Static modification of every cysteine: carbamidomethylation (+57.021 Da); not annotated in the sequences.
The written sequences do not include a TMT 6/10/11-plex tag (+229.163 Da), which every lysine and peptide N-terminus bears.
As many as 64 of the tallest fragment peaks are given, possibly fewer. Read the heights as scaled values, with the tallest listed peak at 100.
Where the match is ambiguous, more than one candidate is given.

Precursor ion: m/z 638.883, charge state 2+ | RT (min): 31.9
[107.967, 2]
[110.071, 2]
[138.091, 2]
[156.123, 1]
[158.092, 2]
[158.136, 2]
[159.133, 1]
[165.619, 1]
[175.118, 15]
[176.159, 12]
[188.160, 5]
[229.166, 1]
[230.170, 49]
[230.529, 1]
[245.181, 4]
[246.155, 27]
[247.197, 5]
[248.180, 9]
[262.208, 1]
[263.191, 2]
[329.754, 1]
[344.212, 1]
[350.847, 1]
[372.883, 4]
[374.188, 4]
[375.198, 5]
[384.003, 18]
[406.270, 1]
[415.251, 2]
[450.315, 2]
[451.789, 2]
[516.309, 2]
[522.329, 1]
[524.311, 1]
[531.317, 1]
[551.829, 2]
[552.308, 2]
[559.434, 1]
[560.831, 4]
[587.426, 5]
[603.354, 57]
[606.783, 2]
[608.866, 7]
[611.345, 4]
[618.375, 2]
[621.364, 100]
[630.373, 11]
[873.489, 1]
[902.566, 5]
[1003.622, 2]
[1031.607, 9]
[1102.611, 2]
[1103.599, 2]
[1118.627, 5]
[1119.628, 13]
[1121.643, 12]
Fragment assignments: y1 = 175.118, y2 = 246.155, y3 = 375.198, b1 = 587.426, b4 = 902.566, b4^2 = 451.789, b5 = 1031.607, b5^2 = 516.309, b6^2 = 551.829, y1-17 = 158.092, a1 = 559.434, a5 = 1003.622, precursor-17^2 = 630.373, cleaved tag = 230.170
What it could be:
1) KVSEEAR [more likely than not]

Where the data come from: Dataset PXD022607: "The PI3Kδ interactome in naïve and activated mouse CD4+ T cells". The material is from Mus musculus. Sample details: material: CD4+ T cell blasts; extract: streptavidin affinity purification; mixed: p110δ-AviTag vs control pull-down, unstimulated vs TCR-stimulated. The digestion used trypsin. How were the spectra acquired? On Q Exactive Plus, using HCD.